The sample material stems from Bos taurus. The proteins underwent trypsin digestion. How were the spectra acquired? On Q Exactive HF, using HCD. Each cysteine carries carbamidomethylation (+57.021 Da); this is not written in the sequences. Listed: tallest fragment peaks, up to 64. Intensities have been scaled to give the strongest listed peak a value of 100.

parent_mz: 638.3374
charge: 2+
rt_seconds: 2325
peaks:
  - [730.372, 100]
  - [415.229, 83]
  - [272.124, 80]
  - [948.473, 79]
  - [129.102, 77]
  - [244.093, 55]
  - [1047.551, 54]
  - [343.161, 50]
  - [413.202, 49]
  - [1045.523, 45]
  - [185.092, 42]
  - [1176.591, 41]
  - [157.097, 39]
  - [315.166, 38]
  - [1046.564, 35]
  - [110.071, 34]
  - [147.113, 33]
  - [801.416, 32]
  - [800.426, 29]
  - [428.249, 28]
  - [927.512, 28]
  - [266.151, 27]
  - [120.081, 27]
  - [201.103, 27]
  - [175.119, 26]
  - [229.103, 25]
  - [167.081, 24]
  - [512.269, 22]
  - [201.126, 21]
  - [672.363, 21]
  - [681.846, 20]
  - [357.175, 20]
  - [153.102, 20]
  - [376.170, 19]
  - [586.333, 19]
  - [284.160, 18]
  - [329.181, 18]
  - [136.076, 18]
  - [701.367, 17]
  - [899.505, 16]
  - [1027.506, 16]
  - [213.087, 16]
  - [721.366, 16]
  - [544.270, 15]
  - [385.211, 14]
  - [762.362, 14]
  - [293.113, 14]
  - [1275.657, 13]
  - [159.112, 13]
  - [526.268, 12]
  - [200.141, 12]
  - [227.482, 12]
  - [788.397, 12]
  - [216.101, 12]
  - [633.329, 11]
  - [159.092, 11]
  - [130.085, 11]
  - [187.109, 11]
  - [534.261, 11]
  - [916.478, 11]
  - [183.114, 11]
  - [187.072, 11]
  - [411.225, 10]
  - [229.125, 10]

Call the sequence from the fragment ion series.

Given a precursor m/z of 638.3374 and a charge of 2+, the neutral mass equals 1274.660 Da.

y series (read from the C-terminus; start 19.018, water plus a proton):
y1 147.113: +128.095 = K
y? 415.229: +268.116 = a mass that would fit H + M
y? 544.270: +129.041 = E
y? 672.363: +128.093 = K
y? 801.416: +129.053 = E
y? 948.473: +147.057 = F
y? 1047.551: +99.078 = V
y? 1176.591: +129.040 = E
From the final y ion to the full peptide (MH+): 99.08 = V

Sequence with mass gaps: VEVFEKE[268.116]K.

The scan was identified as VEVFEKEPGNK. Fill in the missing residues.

- PGN: calculated 268.117, observed 268.116
Peptide mass: 1274.651 Da (calculated).

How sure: 0.99
What each peak is: 120.08 imm F | 129.10 y1-H2O | 130.09 y1-NH3 | 147.11 y1 | 201.13 a2 | 415.23 y4 | 526.27 y5-H2O | 544.27 y5 | 672.36 y6 | 801.42 y7 | 948.47 y8 | 1047.55 y9 | 1176.59 y10 | 1275.66 precursor